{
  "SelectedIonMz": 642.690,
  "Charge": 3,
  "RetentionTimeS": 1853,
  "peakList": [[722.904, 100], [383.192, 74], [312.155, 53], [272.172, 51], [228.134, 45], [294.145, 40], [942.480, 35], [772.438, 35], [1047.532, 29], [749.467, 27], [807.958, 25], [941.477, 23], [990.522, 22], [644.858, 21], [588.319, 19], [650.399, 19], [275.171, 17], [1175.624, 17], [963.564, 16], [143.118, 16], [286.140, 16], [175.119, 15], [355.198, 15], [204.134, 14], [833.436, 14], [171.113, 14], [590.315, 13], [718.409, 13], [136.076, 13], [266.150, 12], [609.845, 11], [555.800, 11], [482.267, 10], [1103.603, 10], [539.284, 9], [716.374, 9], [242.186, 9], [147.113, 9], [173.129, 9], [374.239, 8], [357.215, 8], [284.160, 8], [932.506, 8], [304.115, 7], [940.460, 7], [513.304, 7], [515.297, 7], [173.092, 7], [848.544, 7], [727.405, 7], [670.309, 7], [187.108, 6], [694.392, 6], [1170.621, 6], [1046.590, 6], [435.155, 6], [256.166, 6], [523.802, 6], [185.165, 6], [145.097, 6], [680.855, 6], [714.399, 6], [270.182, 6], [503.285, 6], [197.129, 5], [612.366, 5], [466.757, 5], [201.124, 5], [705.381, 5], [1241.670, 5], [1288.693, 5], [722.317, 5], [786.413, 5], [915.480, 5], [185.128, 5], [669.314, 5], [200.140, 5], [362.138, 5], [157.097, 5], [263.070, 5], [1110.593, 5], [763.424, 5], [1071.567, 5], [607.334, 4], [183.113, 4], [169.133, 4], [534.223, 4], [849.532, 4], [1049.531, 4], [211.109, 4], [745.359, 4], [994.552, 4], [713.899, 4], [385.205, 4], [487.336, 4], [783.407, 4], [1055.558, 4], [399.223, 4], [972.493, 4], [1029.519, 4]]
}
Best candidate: [Gln->pyro-Glu]-QTVAVGVIKDVDKSEVAGK (99%)
Modifications: cyclisation to pyroglutamate on the N-terminus | Elemental formula: C84H144N22O29 | Backbone bonds with an ion: 16 of 18 | Measured neutral mass: 1925.048 Da | Stretches of unproven order: Q1-V3
Peak assignments: 143.118 is internal VA-CO, 147.113 is y1, 157.097 is internal VG, 171.113 is internal VA, 173.129 is internal TV-CO, 183.113 is internal TV-H2O, 187.108 is y2-NH3, 201.124 is internal TV, 204.134 is y2, 228.134 is internal AVG, 242.186 is internal IK, 256.166 is internal VGV, 270.182 is internal VAV, 275.171 is y3, 284.160 is a3, 294.145 is b3-H2O, 312.155 is b3, 355.198 is a4, 357.215 is y4-NH3, 374.239 is y4, 383.192 is b4, 466.757 is y9++, 503.285 is y5, 539.284 is b6, 588.319 is y11++, 590.315 is y6, 644.858 is y12++, 694.392 is y13++, 713.899 is y14-H2O++, 714.399 is y14-NH3++, 718.409 is y7, 722.904 is y14++, 763.424 is y15-H2O++, 772.438 is y15++, 807.958 is y16++, 833.436 is y8, 915.480 is y9-NH3, 932.506 is y9, 994.552 is b10, 1029.519 is y10-H2O, 1047.532 is y10, 1175.624 is y11

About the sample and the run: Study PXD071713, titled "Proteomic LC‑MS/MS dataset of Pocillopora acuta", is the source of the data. The sample was sourced from Pocillopora acuta. The peptides come from proteins digested with trypsin. How were the spectra acquired? On Q Exactive HF, using HCD.